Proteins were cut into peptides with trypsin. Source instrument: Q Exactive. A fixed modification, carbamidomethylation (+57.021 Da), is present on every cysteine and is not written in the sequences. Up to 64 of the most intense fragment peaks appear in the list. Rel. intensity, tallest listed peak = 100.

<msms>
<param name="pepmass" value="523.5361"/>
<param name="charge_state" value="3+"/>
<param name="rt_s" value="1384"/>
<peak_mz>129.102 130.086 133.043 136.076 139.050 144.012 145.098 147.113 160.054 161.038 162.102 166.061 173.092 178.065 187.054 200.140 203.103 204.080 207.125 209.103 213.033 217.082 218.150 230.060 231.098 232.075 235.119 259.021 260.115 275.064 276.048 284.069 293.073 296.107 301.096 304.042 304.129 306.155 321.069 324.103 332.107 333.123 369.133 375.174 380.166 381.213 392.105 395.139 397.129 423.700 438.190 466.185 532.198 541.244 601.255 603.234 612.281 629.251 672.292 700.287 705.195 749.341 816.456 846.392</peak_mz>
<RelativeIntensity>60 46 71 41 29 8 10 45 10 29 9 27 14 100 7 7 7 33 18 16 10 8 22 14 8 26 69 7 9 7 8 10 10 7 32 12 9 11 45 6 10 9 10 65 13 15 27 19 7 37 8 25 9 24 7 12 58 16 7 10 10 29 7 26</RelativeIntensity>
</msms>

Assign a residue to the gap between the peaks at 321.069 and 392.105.
Observed difference: 71.036. Matching residue: alanine (A). Residue mass: 71.037.

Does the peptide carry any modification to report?
No modification to report.

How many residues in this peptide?
13 amino acid residues.

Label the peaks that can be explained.
129.102: y_1-H2O, 130.086: y_1-NH3, 133.043: a_1, 136.076: immonium Y, 145.098: int. AT-CO, 147.113: y_1, 173.092: int. AT, 200.140: y_2-H2O, 204.080: int. CA-CO, 207.125: int. PH-CO, 209.103: int. HA, 217.082: int. TD, 218.150: y_2, 232.075: int. CA, 235.119: int. PH, 293.073: a_2, 296.107: int. CY-CO, 306.155: int. PHA, 321.069: b_2, 324.103: int. CY, 332.107: int. TDD, 333.123: int. CAT, 369.133: int. HAC, 375.174: y_6^2+, 381.213: y_3, 392.105: b_3, 395.139: int. ACY, 423.700: y_7^2+, 466.185: int. PHAC, 532.198: int. HACY, 541.244: y_4, 612.281: y_5, 629.251: int. PHACY, 700.287: int. PHACYA, 705.195: b_6-H2O, 749.341: y_6, 846.392: y_7

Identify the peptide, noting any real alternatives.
{"CCATDDPHACYAK": "99%"}

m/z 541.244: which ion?
That peak, m/z 541.244, is y_4: the last 4 residues (CYAK), charge 1+.

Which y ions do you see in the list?
y1, y2, y3, y4, y5, y6 and y7.

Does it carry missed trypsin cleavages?
Missed cleavages: none.